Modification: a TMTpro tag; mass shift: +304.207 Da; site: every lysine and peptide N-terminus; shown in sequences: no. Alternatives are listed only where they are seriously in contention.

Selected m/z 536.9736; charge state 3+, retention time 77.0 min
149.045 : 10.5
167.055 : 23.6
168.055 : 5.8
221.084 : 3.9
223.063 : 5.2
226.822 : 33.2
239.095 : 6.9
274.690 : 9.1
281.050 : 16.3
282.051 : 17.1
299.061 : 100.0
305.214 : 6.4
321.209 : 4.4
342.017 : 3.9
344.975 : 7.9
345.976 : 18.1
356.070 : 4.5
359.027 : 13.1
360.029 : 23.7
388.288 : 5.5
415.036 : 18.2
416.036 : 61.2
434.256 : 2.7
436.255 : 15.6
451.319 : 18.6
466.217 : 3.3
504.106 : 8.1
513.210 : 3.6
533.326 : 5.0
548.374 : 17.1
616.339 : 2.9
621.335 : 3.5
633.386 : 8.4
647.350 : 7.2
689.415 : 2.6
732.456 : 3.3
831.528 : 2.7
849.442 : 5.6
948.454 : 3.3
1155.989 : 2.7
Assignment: MPNWDLPK
Confidence: 90%
Formula: C62[13C]14H119N13[15N]4O18S
Monoisotopic mass: 1607.8991 Da
Backbone bonds with an ion: 5 of 7
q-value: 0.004
Protein's organism: Bdellovibrio bacteriovorus
Peak assignments:
  274.690 y2^2
  305.214 cleaved tag
  436.255 b1
  451.319 y1
  548.374 y2
  647.350 b3
  948.454 b5

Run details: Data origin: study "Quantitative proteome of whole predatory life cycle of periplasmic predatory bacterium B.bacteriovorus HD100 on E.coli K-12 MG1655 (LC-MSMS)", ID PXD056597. The material is from Bdellovibrio bacteriovorus HD100. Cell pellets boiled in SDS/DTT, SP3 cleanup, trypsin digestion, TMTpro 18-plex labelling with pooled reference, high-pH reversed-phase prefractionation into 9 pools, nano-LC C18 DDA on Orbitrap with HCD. Sample details: strain: HD100 and K-12 MG1655; material: cell pellet; genotype: wild type; medium: Ca/HEPES buffer. The protein sample was treated with trypsin for digestion. The experiment used Orbitrap Fusion Lumos as its mass spectrometer.